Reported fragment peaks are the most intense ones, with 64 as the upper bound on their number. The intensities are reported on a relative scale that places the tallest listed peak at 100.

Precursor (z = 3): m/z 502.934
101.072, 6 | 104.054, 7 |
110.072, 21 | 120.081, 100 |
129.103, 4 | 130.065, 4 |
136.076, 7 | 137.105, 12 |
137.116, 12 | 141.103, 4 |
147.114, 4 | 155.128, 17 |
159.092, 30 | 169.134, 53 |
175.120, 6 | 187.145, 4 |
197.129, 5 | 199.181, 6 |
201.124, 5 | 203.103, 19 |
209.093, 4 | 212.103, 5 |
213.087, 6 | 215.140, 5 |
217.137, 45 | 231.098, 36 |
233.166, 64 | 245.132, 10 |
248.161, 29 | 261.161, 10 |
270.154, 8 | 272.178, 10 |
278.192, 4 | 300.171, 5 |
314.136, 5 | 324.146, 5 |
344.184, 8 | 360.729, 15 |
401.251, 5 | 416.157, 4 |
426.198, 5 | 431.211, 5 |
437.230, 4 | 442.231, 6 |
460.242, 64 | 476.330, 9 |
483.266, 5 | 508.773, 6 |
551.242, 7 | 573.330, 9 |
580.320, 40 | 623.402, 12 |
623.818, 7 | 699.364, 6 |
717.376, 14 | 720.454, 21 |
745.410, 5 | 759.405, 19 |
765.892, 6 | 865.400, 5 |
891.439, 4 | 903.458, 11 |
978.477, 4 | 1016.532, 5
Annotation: 110.072 -> Imm-H | 120.081 -> Imm-F | 137.116 -> y1-H2O | 155.128 -> y1 | 159.092 -> Imm-W | 233.166 -> a2 | 261.161 -> b2 | 270.154 -> y2 | 344.184 -> ITE internal | 426.198 -> PNVD internal | 437.230 -> IWH internal | 483.266 -> y4 | 508.773 -> y8^2 | 580.320 -> y5 | 623.818 -> y10^2 | 699.364 -> y6-H2O | 717.376 -> y6 | 903.458 -> y7 | 1016.532 -> y8
Ranked matches: {"FITEIWHPNVDK(+8)": 0.99}
Intensity explained: 42%
Bonds covered: 8 of 11
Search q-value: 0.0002
From protein: Ubiquitin-conjugating enzyme E2 G1 (UBE2G1, P62253)
Precursor neutral mass: 1505.780 Da

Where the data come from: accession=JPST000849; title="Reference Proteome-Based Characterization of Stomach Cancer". Source organism: Homo sapiens. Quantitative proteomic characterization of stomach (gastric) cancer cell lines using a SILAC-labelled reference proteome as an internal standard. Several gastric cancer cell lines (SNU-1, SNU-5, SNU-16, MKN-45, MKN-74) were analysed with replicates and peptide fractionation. Experimental condition: strain: SNU-16; material: cells; health: stomach cancer; fraction: fraction 6. Protease: trypsin. The instrument in this experiment was Q Exactive; ions were fragmented by HCD.